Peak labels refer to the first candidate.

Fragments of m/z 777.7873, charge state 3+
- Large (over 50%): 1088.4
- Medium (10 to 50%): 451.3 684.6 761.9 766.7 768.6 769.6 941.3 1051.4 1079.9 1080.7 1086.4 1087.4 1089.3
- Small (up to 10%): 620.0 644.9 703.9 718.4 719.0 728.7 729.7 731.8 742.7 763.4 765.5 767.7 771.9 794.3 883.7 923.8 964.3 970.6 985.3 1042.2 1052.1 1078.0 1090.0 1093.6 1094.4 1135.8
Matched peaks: 451.3 y(1); 883.7 y(2); 620.0 y(5)++; 684.6 y(6)++; 970.6 y(11)++; 794.3 b(4); 964.3 b(6); 1093.6 b(7); 941.3 b(11)++; 771.9 p-H2O+++; 1094.4 b(7) M+1
Leading candidate: (tmtpro)-SEC(cam)IGLENQIK(tmtpro)K(tmtpro), very high
PTMs: a TMTpro tag on the N-terminus, carbamidomethylation on C3, a TMTpro tag on K11 and a TMTpro tag on K12
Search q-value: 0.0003
Order taken from the database: E2-I4, G5-L6, N8-I10

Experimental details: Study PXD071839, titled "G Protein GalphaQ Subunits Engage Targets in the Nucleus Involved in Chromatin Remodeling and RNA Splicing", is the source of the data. Derived from Homo sapiens. Proximity labeling screen to identify signaling partners of the G protein alpha subunit Galphaq in HEK293A cells using TurboID fused to wild-type or constitutively active (Q209L) Galphaq, with a plasma membrane-targeted TurboID-CaaX as a non-specific control, each in triplicate. Biotinylated proteins were captured by streptavidin and quantified by TMT10plex multiplexed LC-MS/MS. Sample conditions: strain: HEK293A; material: cells; extract: streptavidin pulldown of biotinylated proteins; multiplexed conditions: Galphaq(Q209L)-TurboID, Galphaq(wild type)-TurboID, TurboID-CaaX control. Enzyme used for proteolysis: trypsin. Setup: Orbitrap Fusion, CID. Fragment m/z values are accurate only to about 0.5.